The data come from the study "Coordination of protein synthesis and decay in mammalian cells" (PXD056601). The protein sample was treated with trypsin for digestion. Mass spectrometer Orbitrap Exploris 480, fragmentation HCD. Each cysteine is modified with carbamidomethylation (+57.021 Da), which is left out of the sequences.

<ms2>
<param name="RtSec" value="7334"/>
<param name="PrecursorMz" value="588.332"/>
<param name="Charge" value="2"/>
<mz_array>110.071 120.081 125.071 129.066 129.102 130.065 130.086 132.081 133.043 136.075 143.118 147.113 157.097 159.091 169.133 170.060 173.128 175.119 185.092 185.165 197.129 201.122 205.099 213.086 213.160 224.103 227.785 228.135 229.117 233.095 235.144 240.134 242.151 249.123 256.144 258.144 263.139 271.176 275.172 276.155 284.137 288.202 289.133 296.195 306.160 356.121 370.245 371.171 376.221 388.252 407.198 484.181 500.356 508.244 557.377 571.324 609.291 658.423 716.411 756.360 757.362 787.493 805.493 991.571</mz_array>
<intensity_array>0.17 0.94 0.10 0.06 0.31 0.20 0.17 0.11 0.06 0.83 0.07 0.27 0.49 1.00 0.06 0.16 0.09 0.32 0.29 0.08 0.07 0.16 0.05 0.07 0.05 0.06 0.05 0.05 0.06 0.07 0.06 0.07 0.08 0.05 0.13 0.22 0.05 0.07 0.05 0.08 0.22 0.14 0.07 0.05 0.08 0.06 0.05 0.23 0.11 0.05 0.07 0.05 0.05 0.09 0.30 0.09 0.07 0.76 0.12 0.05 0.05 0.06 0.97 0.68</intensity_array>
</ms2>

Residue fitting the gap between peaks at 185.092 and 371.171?
A gap of 186.079 fits tryptophan (W), residue mass 186.079.

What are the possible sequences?
SPWFTGLVLR, probability 99%

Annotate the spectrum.
120.081 (imm F), 157.097 (a2), 159.091 (imm W), 175.119 (y1), 185.092 (b2), 185.165 (int(LV-CO)), 213.160 (int(LV)), 249.123 (int(FT)), 256.144 (int(PW-CO)), 271.176 (y2-NH3), 284.137 (int(PW)), 288.202 (y2), 370.245 (y3-NH3), 371.171 (b3), 500.356 (y4), 557.377 (y5), 658.423 (y6), 805.493 (y7), 991.571 (y8)

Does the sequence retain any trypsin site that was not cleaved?
It has none.

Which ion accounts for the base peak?
m/z 159.091: imm W, the immonium ion of tryptophan.